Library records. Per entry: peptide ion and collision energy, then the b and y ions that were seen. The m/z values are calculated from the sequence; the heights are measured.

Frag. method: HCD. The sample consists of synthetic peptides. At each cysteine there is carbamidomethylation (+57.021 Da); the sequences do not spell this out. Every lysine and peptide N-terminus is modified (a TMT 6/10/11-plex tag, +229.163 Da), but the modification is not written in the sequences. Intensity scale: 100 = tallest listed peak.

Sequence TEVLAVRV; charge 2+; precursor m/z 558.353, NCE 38
```text
118.086;4.0 [y1]
274.187;9.0 [y2]
331.218;19.0 [b1]
373.256;4.0 [y3]
444.293;8.0 [y4]
460.260;43.0 [b2]
499.813;63.0 [b7++]
557.377;25.0 [y5]
559.329;70.0 [b3]
656.445;27.0 [y6]
672.413;74.0 [b4]
743.450;100.0 [b5]
785.488;17.0 [y7]
842.518;29.0 [b6]
```

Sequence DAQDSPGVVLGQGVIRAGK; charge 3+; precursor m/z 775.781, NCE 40
```text
330.721;2.0 [y4++]
345.197;55.0 [b1]
376.276;12.0 [y1]
387.263;2.0 [y5++]
416.234;24.0 [b2]
433.297;16.0 [y2]
436.798;1.0 [y6++]
465.308;4.0 [y7++]
504.334;27.0 [y3]
529.338;3.0 [y8++]
544.293;24.0 [b3]
557.848;8.0 [y9++]
614.390;9.0 [y10++]
659.320;100.0 [b4]
660.435;4.0 [y4]
663.925;9.0 [y11++]
713.459;4.0 [y12++]
741.970;4.0 [y13++]
746.352;46.0 [b5]
773.519;5.0 [y5]
790.496;34.0 [y14++]
834.012;42.0 [y15++]
843.405;2.0 [b6]
872.588;1.0 [y6]
891.525;7.0 [y16++]
900.426;42.0 [b7]
911.505;3.0 [b16++]
929.609;11.0 [y7]
955.555;5.0 [y17++]
975.534;2.0 [b18++]
991.073;11.0 [y18++]
999.494;31.0 [b8]
1057.668;4.0 [y8]
1098.563;17.0 [b9]
1114.689;33.0 [y9]
1227.773;25.0 [y10]
1268.668;2.0 [b11]
1326.842;16.0 [y11]
1396.727;1.0 [b12]
1425.910;8.0 [y12]
1482.932;6.0 [y13]
1552.817;1.0 [b14]
1579.984;11.0 [y14]
1667.017;3.0 [y15]
1782.043;1.0 [y16]
```

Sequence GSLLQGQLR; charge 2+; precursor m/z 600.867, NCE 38
```text
175.119;76.5 [y1]
287.192;11.8 [b1]
288.203;5.9 [y2]
374.224;23.5 [b2]
473.283;11.8 [y4]
487.308;58.8 [b3]
600.392;100.0 [b4]
714.426;17.7 [y6]
728.450;41.2 [b5]
785.472;23.5 [b6]
827.510;5.9 [y7]
913.530;35.3 [b7]
914.542;29.4 [y8]
1026.615;11.8 [b8]
```

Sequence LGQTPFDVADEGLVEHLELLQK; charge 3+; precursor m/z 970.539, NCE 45
```text
343.254;29.0 [b1]
376.276;45.0 [y1]
400.276;22.0 [b2]
504.334;42.0 [y2]
528.334;65.0 [b3]
617.418;36.0 [y3]
629.382;98.0 [b4]
730.502;23.0 [y4]
859.545;28.0 [y5]
873.503;13.0 [b6]
972.629;18.0 [y6]
988.530;100.0 [b7]
1087.599;20.0 [b8]
1109.688;6.0 [y7]
1158.636;12.0 [b9]
1238.731;3.0 [y8]
1255.671;3.0 [y20++]
1273.663;18.0 [b10]
1337.799;2.0 [y9]
1402.705;6.0 [b11]
1459.727;17.0 [b12]
1572.811;4.0 [b13]
```

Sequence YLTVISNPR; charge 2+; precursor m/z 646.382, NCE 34
```text
175.119;27.9 [y1]
272.172;59.3 [y2]
393.234;100.0 [b1]
473.247;23.3 [y4]
506.318;50.0 [b2]
586.331;22.1 [y5]
607.365;59.3 [b3]
685.399;17.4 [y6]
706.434;73.2 [b4]
786.447;70.9 [y7]
819.518;44.2 [b5]
899.531;74.4 [y8]
906.550;31.4 [b6]
1020.593;34.9 [b7]
```